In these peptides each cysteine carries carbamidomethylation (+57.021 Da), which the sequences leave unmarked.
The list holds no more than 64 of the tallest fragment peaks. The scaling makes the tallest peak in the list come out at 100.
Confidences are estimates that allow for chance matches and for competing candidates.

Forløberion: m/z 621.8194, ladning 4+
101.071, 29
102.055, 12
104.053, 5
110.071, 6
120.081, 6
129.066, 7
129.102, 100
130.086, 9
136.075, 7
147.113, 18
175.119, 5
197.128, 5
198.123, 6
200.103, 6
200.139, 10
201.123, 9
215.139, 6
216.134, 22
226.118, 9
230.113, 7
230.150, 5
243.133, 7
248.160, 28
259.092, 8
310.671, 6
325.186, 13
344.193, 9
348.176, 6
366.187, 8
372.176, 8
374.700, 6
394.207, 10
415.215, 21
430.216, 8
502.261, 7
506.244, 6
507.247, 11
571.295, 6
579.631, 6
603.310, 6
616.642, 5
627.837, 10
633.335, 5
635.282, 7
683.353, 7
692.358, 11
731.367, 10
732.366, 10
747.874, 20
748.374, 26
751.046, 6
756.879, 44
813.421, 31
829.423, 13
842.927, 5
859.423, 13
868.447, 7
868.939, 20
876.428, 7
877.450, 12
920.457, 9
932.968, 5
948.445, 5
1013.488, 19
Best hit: SKQASTQQIEELKHQLEEETK
Match confidence: 99%
Formula: C104H174N30O40
Calculated monoisotopic mass: 2483.2504 Da
Bond coverage: 17 of 20
From protein: Myosin-8 (MYH8, P13535)
Protein positions: 1307-1327
Neutral mass: 2483.248 Da
Order taken from the database: S1-K2, A4-S5
Labelled peaks:
  129.102 y(1)-H2O+
  756.879 y(12)++
  813.421 y(13)++
  101.071 imm(Q)
  248.160 y(2)+
  748.374 y(6)+
  216.134 b(2)+
  747.874 y(12)-H2O++
  1013.488 y(8)+
  147.113 y(1)+
  859.423 b(8)+
  877.450 y(14)++
  102.055 imm(E)
  692.358 y(11)++
  507.247 y(8)++
  627.837 y(10)++
  731.367 b(7)+
  130.086 y(1)-NH3+
  344.193 b(3)+
  372.176 int IEE
  259.092 int EE
  430.216 b(8)++
  366.187 b(7)++
  868.447 y(14)-H2O++
  683.353 y(11)-H2O++
  502.261 b(5)+
  243.133 int IE
  635.282 y(5)+
  876.428 y(7)+
  230.113 int TQ
  571.295 y(9)++
  603.310 b(6)+
  215.139 int IE-CO
  506.244 y(4)+
  579.631 b(15)+++
  198.123 b(2)-H2O+
  200.103 int QA
  110.071 imm(H)
  932.968 y(15)-NH3++
  230.150 y(2)-H2O+

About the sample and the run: This one is from Homo sapiens. Experimental condition: method: strong cation exchange fractionation; extract: strong cation exchange peptide fraction; fraction: SCX fraction 5. The peptides result from digestion with trypsin. Fragmentation mode: HCD.